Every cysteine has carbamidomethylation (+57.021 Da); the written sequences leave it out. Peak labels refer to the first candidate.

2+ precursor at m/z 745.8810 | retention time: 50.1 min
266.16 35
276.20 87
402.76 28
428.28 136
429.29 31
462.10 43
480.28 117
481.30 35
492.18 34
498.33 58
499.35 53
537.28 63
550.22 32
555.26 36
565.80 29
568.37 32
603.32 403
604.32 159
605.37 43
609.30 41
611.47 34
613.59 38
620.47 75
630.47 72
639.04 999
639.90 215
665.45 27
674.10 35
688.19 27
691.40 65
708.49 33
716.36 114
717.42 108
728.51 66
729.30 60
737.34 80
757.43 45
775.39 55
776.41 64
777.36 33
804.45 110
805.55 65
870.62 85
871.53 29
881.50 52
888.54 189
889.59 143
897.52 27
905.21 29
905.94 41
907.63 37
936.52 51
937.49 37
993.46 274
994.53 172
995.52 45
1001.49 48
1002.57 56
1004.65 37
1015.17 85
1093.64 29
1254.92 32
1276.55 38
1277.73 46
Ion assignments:
276.20  y2+
480.28  b5-H2O+
498.33  b5+
537.28  b6-H2O+
555.26  b6+
603.32  y5+
604.32  y5+ isotope
639.04  y12++
716.36  y6+
757.43  b8-H2O+
775.39  b8+
870.62  b9-H2O+
871.53  b9-H2O+ isotope
888.54  b9+
936.52  y8+
937.49  y8+ isotope
993.46  y9+
994.53  y9+ isotope
1276.55  y12+
Leading candidate: TLPSVGGYIPDDTR
Confidence in the match: strong
Molecular formula: C65H103N17O23
Calculated monoisotopic mass: 1489.7413 Da
Mass error: +4.1 ppm
Intensity explained: 55%
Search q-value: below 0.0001
Protein: DoxX family protein (H641_02078, U1FE81)
Protein positions: 48-61
Species: Cutibacterium granulosum
Neutral mass: 1489.747 Da
Residues whose order the peaks leave open: T1-L2, P3-V5, G7-Y8, P10-D12, T13-R14

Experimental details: Source organism: Cutibacterium granulosum DSM 20700. Digested with trypsin. Which instrument and fragmentation? Orbitrap Fusion Lumos and CID. Fragment m/z values are accurate only to about 0.5.